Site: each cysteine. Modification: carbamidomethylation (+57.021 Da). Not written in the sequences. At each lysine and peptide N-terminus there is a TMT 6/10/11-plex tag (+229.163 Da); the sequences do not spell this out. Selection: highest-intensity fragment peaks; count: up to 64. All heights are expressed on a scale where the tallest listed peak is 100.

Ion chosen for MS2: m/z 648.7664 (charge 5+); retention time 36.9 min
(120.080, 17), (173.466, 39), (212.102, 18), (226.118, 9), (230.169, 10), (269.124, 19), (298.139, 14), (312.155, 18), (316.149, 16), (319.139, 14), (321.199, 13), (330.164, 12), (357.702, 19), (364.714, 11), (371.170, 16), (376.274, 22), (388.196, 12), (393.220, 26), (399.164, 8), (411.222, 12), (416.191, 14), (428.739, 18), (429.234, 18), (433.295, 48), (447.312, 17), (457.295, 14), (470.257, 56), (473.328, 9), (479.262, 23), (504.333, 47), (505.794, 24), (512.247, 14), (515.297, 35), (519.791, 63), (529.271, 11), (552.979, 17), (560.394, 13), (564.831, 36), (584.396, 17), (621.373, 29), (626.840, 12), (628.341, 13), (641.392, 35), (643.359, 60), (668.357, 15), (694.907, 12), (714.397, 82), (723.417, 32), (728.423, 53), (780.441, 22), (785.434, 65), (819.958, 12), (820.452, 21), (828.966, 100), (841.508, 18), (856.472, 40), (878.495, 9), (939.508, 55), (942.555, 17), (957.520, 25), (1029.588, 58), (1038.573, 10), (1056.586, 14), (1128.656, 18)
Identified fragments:
376.274 y1
433.295 y2
504.333 y3
641.392 y4
321.199 y4 2+
728.423 y5
364.714 y5 2+
841.508 y6
942.555 y7
1029.588 y8
515.297 y8 2+
1128.656 y9
564.831 y9 2+
621.373 y10 2+
694.907 y11 2+
723.417 y12 2+
780.441 y13 2+
828.966 y14 2+
552.979 y14 3+
878.495 y15 2+
457.295 b2
643.359 b4
714.397 b5
785.434 b6
856.472 b7
957.520 b8
1056.586 b9
819.958 y14-H2O 2+
820.452 y14-NH3 2+
939.508 b8-H2O
1038.573 b9-H2O
212.102 int. PN
269.124 int. PNG
298.139 int. VDT-H2O
312.155 int. DTL-H2O
316.149 int. VDT
319.139 int. NGF
330.164 int. DTL
416.191 int. PNGF
429.234 int. VDTL
628.341 int. PNGFLV
120.080 imm. F
230.169 whole tag
Assignment: NIADAAATVVDTLVPNGFLVSTLSHAGK (0.99)
Molecular formula: C139[13C]8H241N35[15N]2O44
Calculated monoisotopic mass: 3238.7967 Da
Share of listed intensity explained: 74%
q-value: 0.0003
Source protein: NmrA-like domain-containing protein (CTHT_0072310, G0SFV9)
Protein's organism: Chaetomium thermophilum
Precursor neutral mass: 3238.796 Da

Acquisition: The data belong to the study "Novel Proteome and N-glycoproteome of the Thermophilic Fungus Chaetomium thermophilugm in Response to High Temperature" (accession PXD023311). The sample was sourced from Thermochaetoides thermophila. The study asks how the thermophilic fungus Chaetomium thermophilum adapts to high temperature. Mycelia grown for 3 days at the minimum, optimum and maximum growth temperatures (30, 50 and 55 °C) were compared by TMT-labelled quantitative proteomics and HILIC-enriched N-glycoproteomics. Sample details: strain: CGMCC 3.17990; material: mycelium; medium: CCM medium; time: 3 days growth; temperature: 30, 50 and 55 °C mixed in one TMT set; fraction: 8. Proteins were digested with trypsin. Mass spectrometer Q Exactive Plus, fragmentation HCD.